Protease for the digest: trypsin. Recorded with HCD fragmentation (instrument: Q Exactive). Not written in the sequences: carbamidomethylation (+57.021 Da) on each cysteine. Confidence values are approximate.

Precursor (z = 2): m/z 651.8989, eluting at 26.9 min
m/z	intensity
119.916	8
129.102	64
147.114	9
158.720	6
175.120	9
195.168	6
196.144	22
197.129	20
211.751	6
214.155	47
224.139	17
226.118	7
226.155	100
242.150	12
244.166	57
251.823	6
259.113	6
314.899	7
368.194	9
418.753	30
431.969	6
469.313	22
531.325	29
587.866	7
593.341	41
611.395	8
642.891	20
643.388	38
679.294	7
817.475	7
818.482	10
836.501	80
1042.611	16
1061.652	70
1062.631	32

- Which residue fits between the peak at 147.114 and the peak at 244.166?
  Here the gap is 97.052, a match for proline (P) with its residue mass of 97.053.

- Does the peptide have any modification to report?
  No modifications to list.

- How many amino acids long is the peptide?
  12 amino acid residues.

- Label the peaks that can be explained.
  y1 +K at 147.114, y2 +P at 244.166, y4 +PK at 469.313, y6 +AA at 611.395, y8 +PQ at 836.501, y8^2 at 418.753, y10 +PK at 1061.652, y10^2 at 531.325, y11^2 +L at 587.866, b2 +QL at 242.150, y1-H2O at 129.102, y2-H2O at 226.155, b2-H2O at 224.139, b10-NH3 at 1042.611, a2 at 214.155, precursor-H2O^2 at 642.891, precursor-NH3^2 at 643.388, int. PQ at 226.118, int. PQAA at 368.194, int. PKPQAA at 593.341

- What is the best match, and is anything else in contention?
  - QLPKPQAAPKPK (confidence 99%)

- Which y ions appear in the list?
  y1, y2, y4, y6, y8, y10 and y11.

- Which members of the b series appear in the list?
  b2.

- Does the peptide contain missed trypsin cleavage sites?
  The peptide contains none.

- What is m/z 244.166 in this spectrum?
  Peak at m/z 244.166, assigned y2: the last 2 residues (PK), charge 1+.